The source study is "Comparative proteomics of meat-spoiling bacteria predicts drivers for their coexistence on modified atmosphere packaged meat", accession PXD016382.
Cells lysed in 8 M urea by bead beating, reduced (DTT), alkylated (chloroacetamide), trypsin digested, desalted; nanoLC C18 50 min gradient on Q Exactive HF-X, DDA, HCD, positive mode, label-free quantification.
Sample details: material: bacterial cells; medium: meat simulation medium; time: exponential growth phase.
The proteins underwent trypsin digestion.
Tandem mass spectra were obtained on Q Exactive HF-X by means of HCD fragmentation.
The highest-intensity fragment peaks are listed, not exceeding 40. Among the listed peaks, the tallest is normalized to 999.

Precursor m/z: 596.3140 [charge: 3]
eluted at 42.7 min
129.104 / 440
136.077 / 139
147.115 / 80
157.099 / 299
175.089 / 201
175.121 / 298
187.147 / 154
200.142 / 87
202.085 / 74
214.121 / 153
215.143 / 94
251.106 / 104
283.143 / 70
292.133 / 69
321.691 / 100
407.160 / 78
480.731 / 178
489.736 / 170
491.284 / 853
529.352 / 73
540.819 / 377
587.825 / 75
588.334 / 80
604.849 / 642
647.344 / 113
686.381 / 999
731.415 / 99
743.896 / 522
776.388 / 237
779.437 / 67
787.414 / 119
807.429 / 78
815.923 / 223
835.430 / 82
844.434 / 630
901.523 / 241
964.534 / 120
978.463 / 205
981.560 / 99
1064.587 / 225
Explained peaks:
175.121 y_1
321.691 y_5++
981.560 y_8
491.284 y_8++
540.819 y_9++
604.849 y_10++
686.381 y_11++
743.896 y_12++
787.414 y_13++
815.923 y_14++
844.434 y_15++
157.099 b_2
214.121 b_3
964.534 y_8-NH3
835.430 y_15-H2O++
283.143 b_4-H2O
129.104 a_2
202.085 int(GGS)
292.133 int(YQ)
407.160 int(N(deam)YQ)
136.077 Y immonium
Assignment: VGGSN(deam)YQVPIEVRPDR (prob. 99%)
Explained intensity: 71%; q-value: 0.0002; Protein match: Small ribosomal subunit protein uS7 (rpsG, A0AB35G099); Protein positions: 80-95; Protein's organism: Leuconostoc gelidum; Stretches of unproven order: P9-E11, V12-D15